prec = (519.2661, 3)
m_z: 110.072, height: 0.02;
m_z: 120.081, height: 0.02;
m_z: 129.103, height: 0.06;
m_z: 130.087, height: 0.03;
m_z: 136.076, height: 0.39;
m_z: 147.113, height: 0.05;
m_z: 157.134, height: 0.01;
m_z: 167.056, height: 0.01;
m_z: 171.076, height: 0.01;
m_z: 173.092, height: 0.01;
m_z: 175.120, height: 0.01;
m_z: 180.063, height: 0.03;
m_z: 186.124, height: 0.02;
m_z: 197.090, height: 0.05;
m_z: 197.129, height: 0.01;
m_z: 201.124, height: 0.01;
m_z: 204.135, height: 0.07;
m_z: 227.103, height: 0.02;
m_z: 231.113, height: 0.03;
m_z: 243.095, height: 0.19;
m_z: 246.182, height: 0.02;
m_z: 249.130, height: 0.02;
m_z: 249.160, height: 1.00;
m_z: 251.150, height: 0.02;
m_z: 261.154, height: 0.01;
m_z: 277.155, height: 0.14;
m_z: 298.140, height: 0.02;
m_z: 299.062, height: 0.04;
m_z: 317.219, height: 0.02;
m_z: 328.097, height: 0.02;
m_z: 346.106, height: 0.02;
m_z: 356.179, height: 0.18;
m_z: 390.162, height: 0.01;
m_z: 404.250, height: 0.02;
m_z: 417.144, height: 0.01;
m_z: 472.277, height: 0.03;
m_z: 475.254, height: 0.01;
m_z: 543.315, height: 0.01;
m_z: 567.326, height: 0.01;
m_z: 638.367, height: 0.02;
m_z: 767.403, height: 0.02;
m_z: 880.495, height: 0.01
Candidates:
  ESM(+15.99)ALQLEATYRK (prob. 90%)
PTMs: oxidation on M3; Molecular formula: C66H110N18O23S; Calculated monoisotopic mass: 1554.7712 Da; Error: +3.4 ppm; Matched intensity: 23%; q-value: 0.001; Organism: Caenorhabditis elegans; Precursor neutral mass: 1554.776 Da; Order not shown by the fragments: E1-Q6, T10-R12
Ions assigned:
m_z: 110.072, height: 0.02, annotation: ?;
m_z: 120.081, height: 0.02, annotation: ?;
m_z: 129.103, height: 0.06, annotation: y1-18;
m_z: 130.087, height: 0.03, annotation: y1-17;
m_z: 136.076, height: 0.39, annotation: Y immonium;
m_z: 147.113, height: 0.05, annotation: y1;
m_z: 157.134, height: 0.01, annotation: ?;
m_z: 167.056, height: 0.01, annotation: ?;
m_z: 171.076, height: 0.01, annotation: ?;
m_z: 173.092, height: 0.01, annotation: ?;
m_z: 175.120, height: 0.01, annotation: ?;
m_z: 180.063, height: 0.03, annotation: ?;
m_z: 186.124, height: 0.02, annotation: ?;
m_z: 197.090, height: 0.05, annotation: ?;
m_z: 197.129, height: 0.01, annotation: ?;
m_z: 201.124, height: 0.01, annotation: ?;
m_z: 204.135, height: 0.07, annotation: ?;
m_z: 227.103, height: 0.02, annotation: ?;
m_z: 231.113, height: 0.03, annotation: ?;
m_z: 243.095, height: 0.19, annotation: ?;
m_z: 246.182, height: 0.02, annotation: ?;
m_z: 249.130, height: 0.02, annotation: ?;
m_z: 249.160, height: 1.00, annotation: ?;
m_z: 251.150, height: 0.02, annotation: ?;
m_z: 261.154, height: 0.01, annotation: ?;
m_z: 277.155, height: 0.14, annotation: ?;
m_z: 298.140, height: 0.02, annotation: ?;
m_z: 299.062, height: 0.04, annotation: ?;
m_z: 317.219, height: 0.02, annotation: ?;
m_z: 328.097, height: 0.02, annotation: ?;
m_z: 346.106, height: 0.02, annotation: b3-18;
m_z: 356.179, height: 0.18, annotation: ?;
m_z: 390.162, height: 0.01, annotation: ?;
m_z: 404.250, height: 0.02, annotation: ?;
m_z: 417.144, height: 0.01, annotation: b4-18;
m_z: 472.277, height: 0.03, annotation: ?;
m_z: 475.254, height: 0.01, annotation: ?;
m_z: 543.315, height: 0.01, annotation: ?;
m_z: 567.326, height: 0.01, annotation: y4;
m_z: 638.367, height: 0.02, annotation: y5;
m_z: 767.403, height: 0.02, annotation: y6;
m_z: 880.495, height: 0.01, annotation: y7

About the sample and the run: Organisms in this study: Caenorhabditis elegans and Homo sapiens. The proteins underwent trypsin digestion. The spectra come from Q Exactive HF, and fragmentation was by HCD.